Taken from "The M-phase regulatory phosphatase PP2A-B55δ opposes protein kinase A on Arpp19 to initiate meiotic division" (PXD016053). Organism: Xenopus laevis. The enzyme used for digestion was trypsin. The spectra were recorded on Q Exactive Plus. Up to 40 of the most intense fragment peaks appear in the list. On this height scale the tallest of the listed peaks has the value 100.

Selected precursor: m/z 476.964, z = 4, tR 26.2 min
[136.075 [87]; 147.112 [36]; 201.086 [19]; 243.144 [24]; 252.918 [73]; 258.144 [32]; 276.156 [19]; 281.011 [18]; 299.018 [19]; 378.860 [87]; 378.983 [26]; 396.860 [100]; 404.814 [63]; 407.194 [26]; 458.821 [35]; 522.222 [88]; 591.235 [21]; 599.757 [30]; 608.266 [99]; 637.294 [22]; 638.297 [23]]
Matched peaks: 136.075 Y immonium, 147.112 y1, 201.086 internal EA, 243.144 b2, 258.144 y2-H2O, 276.156 y2, 407.194 y3, 522.222 y4, 599.757 b10-NH3++, 608.266 b10++
Putative peptide: NKEEAYDHLDPADMEK
Confidence in the match: 90%
Modified residues: none; Chemical formula: C80H121N21O31S; Explained intensity: 49%; Bond coverage: 6 of 15; Protein: Heat shock 70 kDa protein 4 (hspa4.L, A0A1L8GXI4); Precursor neutral mass: 1903.827 Da